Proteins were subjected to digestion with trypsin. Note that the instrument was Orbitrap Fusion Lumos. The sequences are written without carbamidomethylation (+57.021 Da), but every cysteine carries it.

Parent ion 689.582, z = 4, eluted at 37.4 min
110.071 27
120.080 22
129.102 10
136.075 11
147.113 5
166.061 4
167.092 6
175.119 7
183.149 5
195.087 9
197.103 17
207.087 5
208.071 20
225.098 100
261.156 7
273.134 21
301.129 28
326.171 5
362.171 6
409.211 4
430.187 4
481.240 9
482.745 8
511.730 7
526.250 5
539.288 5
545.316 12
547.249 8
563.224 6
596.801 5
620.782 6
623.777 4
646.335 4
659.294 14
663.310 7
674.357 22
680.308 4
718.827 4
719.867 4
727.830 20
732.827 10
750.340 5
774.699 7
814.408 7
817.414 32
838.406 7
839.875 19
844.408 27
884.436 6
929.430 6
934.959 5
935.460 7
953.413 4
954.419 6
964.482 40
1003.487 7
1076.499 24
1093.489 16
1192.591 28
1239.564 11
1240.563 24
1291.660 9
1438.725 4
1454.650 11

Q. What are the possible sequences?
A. SHPLDAEHTSNGAFVDLFE[Methyl]ENQKR
ID confidence: 85%
Competing matches: something else, probability 15%

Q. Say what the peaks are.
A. imm(H) 110.071, imm(F) 120.080, y1 175.119, a2 197.103, b2-H2O 207.087, b2 225.098, int. PLD 326.171, int. FVD 362.171, y6 2+ 409.211, y7 2+ 482.745, int. PLDAE 526.250, y8 2+ 539.288, y4 545.316, y9 2+ 596.801, b12 2+ 623.777, y10 2+ 646.335, b13 2+ 659.294, int. PLDAEH 663.310, y5 674.357, y11 2+ 719.867, b14 2+ 732.827, b7 750.340, y6 817.414, b16 2+ 839.875, y22 3+ 844.408, y15 2+ 884.436, y16 2+ 934.959, y16 2+ isotope 935.460, y7 964.482, y17 2+ 1003.487, y9 1192.591, y10 1291.660, y11 1438.725